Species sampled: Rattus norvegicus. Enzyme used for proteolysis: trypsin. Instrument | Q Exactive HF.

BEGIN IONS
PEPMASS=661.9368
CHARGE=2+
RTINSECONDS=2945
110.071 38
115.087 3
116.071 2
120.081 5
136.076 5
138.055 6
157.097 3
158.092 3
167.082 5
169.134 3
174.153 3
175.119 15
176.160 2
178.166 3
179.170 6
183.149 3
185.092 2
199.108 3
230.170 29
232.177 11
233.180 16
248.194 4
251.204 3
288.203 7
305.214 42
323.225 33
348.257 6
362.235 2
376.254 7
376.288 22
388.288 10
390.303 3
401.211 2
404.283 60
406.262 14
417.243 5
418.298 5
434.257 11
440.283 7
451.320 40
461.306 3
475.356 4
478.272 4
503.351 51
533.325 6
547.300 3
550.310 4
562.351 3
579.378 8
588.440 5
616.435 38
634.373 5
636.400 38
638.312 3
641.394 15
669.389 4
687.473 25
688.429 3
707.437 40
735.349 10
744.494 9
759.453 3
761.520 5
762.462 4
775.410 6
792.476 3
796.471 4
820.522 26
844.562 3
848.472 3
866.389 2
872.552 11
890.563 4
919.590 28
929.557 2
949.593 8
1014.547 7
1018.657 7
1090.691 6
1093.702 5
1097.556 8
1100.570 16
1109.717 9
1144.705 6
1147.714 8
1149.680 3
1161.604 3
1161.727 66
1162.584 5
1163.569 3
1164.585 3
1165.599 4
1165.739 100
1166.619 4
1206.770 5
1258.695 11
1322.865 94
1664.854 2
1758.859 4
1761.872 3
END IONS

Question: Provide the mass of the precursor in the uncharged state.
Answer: First m/z − 1.00728, then × 2: 1321.859 Da.

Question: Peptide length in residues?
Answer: A total of 7 residues.

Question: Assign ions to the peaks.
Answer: y1 451.320; y2 579.378; y3 636.400; y4 707.437; y5 820.522; y6 919.590; b1 404.283; b2 503.351; b3 616.435; b4 687.473; b5 744.494; b6 872.552; y2-NH3 562.351; a1 376.288; a2 475.356; a3 588.440; a6 844.562; p 1322.865; whole tag 305.214

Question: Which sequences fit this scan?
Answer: [+304.2071]-VVIAGQK[+304.2071]
P(correct): 99%

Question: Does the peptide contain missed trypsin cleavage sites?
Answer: No missed cleavages.